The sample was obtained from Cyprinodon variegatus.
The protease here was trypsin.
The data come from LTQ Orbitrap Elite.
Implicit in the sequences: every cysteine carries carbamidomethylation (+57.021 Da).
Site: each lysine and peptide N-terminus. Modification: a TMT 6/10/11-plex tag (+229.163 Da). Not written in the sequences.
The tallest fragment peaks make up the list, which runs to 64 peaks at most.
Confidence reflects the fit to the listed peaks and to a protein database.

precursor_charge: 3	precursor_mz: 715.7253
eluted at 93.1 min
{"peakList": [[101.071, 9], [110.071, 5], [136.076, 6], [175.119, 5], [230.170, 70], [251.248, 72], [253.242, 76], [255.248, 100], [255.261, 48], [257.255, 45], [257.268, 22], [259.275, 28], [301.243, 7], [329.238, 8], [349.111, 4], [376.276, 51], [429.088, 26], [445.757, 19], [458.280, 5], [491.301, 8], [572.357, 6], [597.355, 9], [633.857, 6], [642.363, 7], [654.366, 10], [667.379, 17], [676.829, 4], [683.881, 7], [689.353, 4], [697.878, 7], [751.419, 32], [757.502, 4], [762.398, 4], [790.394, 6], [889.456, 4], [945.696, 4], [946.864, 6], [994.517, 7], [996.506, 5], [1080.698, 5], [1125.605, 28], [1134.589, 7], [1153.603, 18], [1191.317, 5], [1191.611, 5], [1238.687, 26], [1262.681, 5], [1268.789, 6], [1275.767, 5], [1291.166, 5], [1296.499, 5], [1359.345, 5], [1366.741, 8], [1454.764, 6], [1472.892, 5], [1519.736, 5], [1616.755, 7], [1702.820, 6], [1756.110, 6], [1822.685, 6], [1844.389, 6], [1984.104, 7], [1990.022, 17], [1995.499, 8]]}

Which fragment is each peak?
376.276 y(1) +K
491.301 y(2) +D
654.366 y(3) +Y
751.419 y(4) +P
458.280 b(2) +IN[Deamidated]
1153.603 b(8)
697.878 b(10)(2+) +IQ
1191.611 y(8)-NH3
597.355 b(3)-NH3
1125.605 a(8)
101.071 immonium Q
136.076 immonium Y
230.170 cleaved tag

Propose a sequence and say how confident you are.
IN[Deamidated]RPPEESIQPYDK, probability 95%

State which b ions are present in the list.
b2, b8 and b10.